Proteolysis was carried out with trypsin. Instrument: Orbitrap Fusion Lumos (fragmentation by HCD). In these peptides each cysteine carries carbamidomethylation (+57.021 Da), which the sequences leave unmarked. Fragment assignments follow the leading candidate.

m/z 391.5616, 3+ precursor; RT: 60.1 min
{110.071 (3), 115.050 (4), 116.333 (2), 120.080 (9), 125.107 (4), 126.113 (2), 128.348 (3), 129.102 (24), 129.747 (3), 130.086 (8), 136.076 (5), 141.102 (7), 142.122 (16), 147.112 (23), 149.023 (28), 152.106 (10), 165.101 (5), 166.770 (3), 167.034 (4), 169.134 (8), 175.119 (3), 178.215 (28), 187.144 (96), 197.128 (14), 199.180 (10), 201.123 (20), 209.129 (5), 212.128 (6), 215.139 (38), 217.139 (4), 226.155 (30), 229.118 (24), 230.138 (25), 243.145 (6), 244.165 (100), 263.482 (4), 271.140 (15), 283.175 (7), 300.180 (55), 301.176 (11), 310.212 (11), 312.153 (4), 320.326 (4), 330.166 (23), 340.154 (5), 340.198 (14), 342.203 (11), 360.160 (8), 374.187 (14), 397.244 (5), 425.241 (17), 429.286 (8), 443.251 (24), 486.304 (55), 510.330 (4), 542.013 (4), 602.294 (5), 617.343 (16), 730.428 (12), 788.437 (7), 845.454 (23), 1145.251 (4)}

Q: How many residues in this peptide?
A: Length: 9 residues.

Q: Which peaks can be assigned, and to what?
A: 244.165: y2, 187.144: a2, 486.304: y3, 215.139: b2, 226.155: y2-H2O, 443.251: b4, 129.102: y1-H2O, 229.118: internal LD, 330.166: internal TLD, 147.112: y1, 845.454: y6, 201.123: internal LD-CO, 425.241: b4-H2O, 617.343: y4, 340.198: internal K(gg)P, 197.128: b2-H2O, 374.187: internal MK(gg), 730.428: y5, 342.203: internal LDL, 310.212: b3-H2O, 130.086: y1-NH3, 360.160: internal DLM, 602.294: internal DLMK(gg), 312.153: internal TLD-H2O

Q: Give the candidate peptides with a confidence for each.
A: LTLDLMK(gg)PK, probability 99%

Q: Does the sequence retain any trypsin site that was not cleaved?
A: Zero missed sites.

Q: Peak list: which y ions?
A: y1, y2, y3, y4, y5 and y6.